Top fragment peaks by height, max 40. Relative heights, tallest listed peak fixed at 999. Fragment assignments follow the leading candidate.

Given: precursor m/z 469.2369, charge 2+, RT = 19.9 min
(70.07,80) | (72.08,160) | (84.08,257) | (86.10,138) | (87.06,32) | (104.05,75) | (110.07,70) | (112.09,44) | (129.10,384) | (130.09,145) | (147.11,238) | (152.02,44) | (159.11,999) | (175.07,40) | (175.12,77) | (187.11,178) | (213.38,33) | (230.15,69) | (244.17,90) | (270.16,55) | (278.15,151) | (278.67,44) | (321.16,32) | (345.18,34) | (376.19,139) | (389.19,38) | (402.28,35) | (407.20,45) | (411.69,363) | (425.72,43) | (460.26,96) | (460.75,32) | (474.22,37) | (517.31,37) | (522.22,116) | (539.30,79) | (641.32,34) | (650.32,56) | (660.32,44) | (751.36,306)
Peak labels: y1 +K at 147.11, y2 +M at 278.15, y3 +E at 407.20, y4 +D at 522.22, y5 +K at 650.32, y6 +T at 751.36, y6++ at 376.19, y7++ +V at 425.72, b2 +SV at 187.11, b6 at 660.32, y1-H2O at 129.10, y1-NH3 at 130.09, y3-H2O at 389.19, a2 at 159.11, internal TK at 230.15, internal TKD at 345.18, internal TKDE at 474.22, imm. V at 72.08, imm. K-NH3 at 84.08, imm. M at 104.05
Sequence: SVTKDEMK - firm
PTMs: none
Error: +0.7 ppm
Source protein: Acetolactate synthase small subunit (SAMN05192540_2743, A0A1H4R2H6)
Protein positions: 157-164
Termini: one end was not made by the enzyme
Order not shown by the fragments: none

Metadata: Source species: Maribacter sp. MAR_2009_72. Protein digestion was performed with trypsin. Setup: Q Exactive HF, HCD.